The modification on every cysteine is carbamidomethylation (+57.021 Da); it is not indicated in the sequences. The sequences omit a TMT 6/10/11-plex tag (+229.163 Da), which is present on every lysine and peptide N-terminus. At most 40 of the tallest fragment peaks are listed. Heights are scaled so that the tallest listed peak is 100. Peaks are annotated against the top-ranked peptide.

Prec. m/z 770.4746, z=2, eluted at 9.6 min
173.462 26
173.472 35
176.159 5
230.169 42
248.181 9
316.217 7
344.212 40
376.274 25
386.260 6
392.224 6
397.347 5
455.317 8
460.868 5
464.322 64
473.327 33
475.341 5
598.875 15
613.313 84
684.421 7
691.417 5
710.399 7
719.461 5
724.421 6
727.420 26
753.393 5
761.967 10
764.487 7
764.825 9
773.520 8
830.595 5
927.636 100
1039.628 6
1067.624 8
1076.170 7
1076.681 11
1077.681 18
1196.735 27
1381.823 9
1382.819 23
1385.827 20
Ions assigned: 376.274 = y1 | 473.327 = y2 | 927.636 = y4 | 464.322 = y4²⁺ | 1196.735 = y7 | 598.875 = y7²⁺ | 344.212 = b1 | 613.313 = b4 | 1067.624 = b6 | 455.317 = y2-H2O | 316.217 = a1 | 1039.628 = a6 | 761.967 = precursor-NH3²⁺ | 724.421 = internal PGDPK | 230.169 = tag ion
Proposed peptide: NPGDPKPK (very strong)
Matched intensity: 64%
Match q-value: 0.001
Measured neutral mass: 1538.935 Da
Order not shown by the fragments: P2-D4, P5-K6

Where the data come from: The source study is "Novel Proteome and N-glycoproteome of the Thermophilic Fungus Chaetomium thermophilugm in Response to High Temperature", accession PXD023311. Sampled organism(s): Thermochaetoides thermophila. Recorded for this sample: strain: CGMCC 3.17990; material: mycelium; medium: CCM medium; time: 3 days growth; temperature: 30, 50 and 55 °C mixed in one TMT set; fraction: 9. The digest was prepared with trypsin. Tandem mass spectra were obtained on Q Exactive Plus by means of HCD fragmentation.